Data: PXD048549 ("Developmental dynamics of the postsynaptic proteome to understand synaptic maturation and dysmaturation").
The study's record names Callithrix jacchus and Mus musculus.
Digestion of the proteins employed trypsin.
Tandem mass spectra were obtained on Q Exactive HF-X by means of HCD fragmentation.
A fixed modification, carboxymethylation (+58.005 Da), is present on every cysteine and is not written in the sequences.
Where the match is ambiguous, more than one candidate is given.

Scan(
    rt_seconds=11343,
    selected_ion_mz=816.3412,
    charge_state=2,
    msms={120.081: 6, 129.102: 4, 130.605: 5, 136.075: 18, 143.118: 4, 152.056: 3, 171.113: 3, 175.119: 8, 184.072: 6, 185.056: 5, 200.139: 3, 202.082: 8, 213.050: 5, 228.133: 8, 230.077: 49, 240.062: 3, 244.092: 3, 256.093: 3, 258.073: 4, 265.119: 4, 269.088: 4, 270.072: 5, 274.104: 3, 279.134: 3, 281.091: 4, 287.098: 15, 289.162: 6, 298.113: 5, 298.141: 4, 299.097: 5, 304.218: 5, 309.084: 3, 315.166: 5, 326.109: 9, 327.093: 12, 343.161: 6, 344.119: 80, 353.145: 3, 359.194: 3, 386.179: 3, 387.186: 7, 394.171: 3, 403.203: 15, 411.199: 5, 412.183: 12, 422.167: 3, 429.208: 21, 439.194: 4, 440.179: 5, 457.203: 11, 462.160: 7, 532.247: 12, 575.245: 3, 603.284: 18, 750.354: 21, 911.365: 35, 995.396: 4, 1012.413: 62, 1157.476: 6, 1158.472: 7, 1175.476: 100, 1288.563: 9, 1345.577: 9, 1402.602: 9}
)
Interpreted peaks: 1175.476 y9, 344.119 b4, 1012.413 y8, 230.077 b2, 911.365 y7, 429.208 a5, 750.354 y6, 136.075 imm(Y), 603.284 y5, 403.203 y3, 287.098 b3, 327.093 b4-NH3, 532.247 y4, 457.203 b5, 326.109 b4-H2O, 1345.577 y11, 1288.563 y10, 1402.602 y12, 228.133 int. GGI, 202.082 a2, 175.119 y1, 1158.472 y9-H2O M+1, 1157.476 y9-H2O, 343.161 int. DGGI, 120.081 imm(F), 289.162 y2, 440.179 b5-NH3, 270.072 b3-NH3, 213.050 b2-NH3, 995.396 y8-NH3, 439.194 b5-H2O, 265.119 int. YT, 269.088 b3-H2O, 143.118 int. GI-CO, 244.092 int. EN, 386.179 y3-NH3, 171.113 int. GI
Possible peptides:
1) NDGGIYTCFAENNR: secure
Monoisotopic mass: 1630.6682 Da; Order not fixed by the main ion series: N1-D2